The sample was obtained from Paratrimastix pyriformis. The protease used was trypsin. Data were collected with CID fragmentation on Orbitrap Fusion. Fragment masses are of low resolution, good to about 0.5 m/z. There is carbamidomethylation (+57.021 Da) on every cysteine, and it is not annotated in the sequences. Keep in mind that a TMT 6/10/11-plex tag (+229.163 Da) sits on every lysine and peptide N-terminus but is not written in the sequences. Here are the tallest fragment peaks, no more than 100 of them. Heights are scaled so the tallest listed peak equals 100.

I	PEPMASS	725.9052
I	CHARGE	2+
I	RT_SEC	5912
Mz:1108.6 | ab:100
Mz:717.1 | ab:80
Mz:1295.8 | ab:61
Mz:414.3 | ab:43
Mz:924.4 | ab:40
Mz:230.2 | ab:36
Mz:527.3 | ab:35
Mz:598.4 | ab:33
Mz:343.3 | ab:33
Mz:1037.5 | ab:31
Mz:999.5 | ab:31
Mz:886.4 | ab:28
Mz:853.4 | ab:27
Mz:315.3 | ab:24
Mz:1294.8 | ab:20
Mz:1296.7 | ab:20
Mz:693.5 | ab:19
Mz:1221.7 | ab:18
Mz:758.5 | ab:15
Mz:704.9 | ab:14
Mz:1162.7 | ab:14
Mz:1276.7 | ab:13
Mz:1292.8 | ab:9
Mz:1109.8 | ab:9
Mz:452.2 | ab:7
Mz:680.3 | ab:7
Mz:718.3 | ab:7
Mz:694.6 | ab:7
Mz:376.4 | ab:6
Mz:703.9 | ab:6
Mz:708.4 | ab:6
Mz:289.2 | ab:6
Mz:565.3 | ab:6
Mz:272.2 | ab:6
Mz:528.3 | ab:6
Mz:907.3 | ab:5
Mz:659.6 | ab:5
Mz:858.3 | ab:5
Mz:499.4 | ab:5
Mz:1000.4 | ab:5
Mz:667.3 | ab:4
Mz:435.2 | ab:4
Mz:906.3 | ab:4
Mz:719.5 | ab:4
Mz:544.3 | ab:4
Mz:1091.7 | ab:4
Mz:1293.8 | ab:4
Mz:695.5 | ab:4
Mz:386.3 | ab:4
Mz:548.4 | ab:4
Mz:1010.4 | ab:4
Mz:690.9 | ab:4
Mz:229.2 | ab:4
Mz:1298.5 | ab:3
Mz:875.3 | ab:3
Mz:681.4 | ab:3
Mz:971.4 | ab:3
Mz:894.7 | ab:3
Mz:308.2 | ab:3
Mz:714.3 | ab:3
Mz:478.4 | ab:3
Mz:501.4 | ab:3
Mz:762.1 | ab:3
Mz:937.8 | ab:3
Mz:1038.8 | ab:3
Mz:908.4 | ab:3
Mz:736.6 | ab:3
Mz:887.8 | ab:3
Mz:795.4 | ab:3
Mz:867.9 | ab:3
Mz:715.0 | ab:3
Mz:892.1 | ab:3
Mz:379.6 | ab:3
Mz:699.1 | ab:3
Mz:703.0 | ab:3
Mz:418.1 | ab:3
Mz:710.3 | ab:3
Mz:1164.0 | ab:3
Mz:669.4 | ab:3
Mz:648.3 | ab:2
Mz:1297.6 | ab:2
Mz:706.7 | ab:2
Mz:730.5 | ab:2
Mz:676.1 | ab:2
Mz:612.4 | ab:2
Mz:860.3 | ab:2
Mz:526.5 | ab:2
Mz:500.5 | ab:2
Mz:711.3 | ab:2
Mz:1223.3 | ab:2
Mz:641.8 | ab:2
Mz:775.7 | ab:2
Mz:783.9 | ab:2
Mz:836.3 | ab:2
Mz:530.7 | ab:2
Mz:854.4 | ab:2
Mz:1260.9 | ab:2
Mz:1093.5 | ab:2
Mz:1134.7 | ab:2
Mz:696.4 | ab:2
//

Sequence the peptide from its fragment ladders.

The precursor m/z of 725.9052 at charge 2+ translates to a neutral mass of 1449.796 Da.

y ladder as read from the C-terminus, with water plus a proton (19.018) as the base:
y2 289.2: +270.2 = perhaps N + R (order unknown)
y3 452.2: +163.0 = Y
y4 565.3: +113.1 = L/I
y5 693.5: +128.2 = Q
y6 853.4: +159.9 = C(+57.02)
y7 924.4: +71.0 = A
y8 1037.5: +113.1 = L/I
y9 1108.6: +71.1 = A
From the last y ion to the intact peptide (MH+): 342.2 = L/I with the terminal +229.16

The b ladder begins at 1.007 (a proton) and is read from the N-terminus:
b1 343.3: +342.3 = L/I with the terminal +229.16
b2 414.3: +71.0 = A
b3 527.3: +113.0 = L/I
b4 598.4: +71.1 = A
b5 758.5: +160.1 = C(+57.02)
b6 886.4: +127.9 = Q
b7 999.5: +113.1 = L/I
b8 1162.7: +163.2 = Y
b9 1276.7: +114.0 = N
Interval from the last b ion to the full peptide (MH+ less H2O): 156.1 = R

Peptide match IALACQLYNR; calc. mass 1449.797 Da. These steps cannot tell L from I.

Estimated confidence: secure, 99%
Identified fragments: {"y(2)": 289.2, "a(1)": 315.3, "b(1)": 343.3, "a(2)": 386.3, "b(2)": 414.3, "y(3)-NH3": 435.2, "y(3)": 452.2, "a(3)": 499.4, "b(3)": 527.3, "b(3) isotope": 528.3, "y(4)": 565.3, "b(4)": 598.4, "y(5)": 693.5, "y(5) isotope": 694.6, "parent-H2O 2+": 717.1, "a(5)": 730.5, "b(5)": 758.5, "y(6)-NH3": 836.3, "y(6)": 853.4, "y(6) isotope": 854.4, "b(6)": 886.4, "y(7)": 924.4, "b(7)": 999.5, "b(7) isotope": 1000.4, "y(8)": 1037.5, "y(9)": 1108.6, "b(8)": 1162.7, "b(9)": 1276.7}